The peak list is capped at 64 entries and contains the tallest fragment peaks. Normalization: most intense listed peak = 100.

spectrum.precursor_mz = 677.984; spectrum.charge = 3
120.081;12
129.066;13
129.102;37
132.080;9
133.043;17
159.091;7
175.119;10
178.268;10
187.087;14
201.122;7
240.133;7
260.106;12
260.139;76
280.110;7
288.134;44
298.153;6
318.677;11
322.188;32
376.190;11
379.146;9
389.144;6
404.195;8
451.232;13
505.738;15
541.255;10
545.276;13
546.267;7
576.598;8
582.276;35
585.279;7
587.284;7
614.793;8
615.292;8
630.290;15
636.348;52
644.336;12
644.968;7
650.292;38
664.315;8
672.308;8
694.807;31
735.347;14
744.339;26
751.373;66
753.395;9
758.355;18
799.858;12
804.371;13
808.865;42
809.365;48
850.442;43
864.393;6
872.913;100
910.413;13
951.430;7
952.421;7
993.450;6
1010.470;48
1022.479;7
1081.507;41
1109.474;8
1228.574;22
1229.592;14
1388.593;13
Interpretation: TWKEVC(cam)FAC(cam)VDGKEFR
Match confidence: 99%
Calculated mass: 2030.9343 Da
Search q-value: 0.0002
Neutral mass: 2030.930 Da
Fragment matches: y14++ at 872.913, a2 at 260.139, y6 at 751.373, y5 at 636.348, y13++ isotope at 809.365, y8 at 1010.470, b2 at 288.134, y7 at 850.442, y13++ at 808.865, y9 at 1081.507, y14+++ at 582.276, y2 at 322.188, y11++ at 694.807, y12++ at 744.339, y10 at 1228.574, imm. C(cam) at 133.043, y8++ at 505.738, y12-H2O++ at 735.347, b4 at 545.276, y11 at 1388.593, y3 at 451.232, b6 at 804.371, y13-H2O++ at 799.858, b5 at 644.336, imm. F at 120.081, internal VC(cam) at 260.106, y5++ at 318.677, y6++ at 376.190, y1 at 175.119, y9++ at 541.255, internal C(cam)FA at 379.146, y10++ isotope at 615.292, p-NH3+++ at 672.308, y10++ at 614.793, b8 at 1022.479, b7 at 951.430, imm. W at 159.091, y8-NH3 at 993.450, y14-NH3++ at 864.393

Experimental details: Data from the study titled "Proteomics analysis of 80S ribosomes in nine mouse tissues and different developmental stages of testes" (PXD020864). Sample organism: Mus musculus. Cleaved with trypsin. Tandem mass spectra were obtained on Orbitrap Fusion Lumos by means of HCD fragmentation.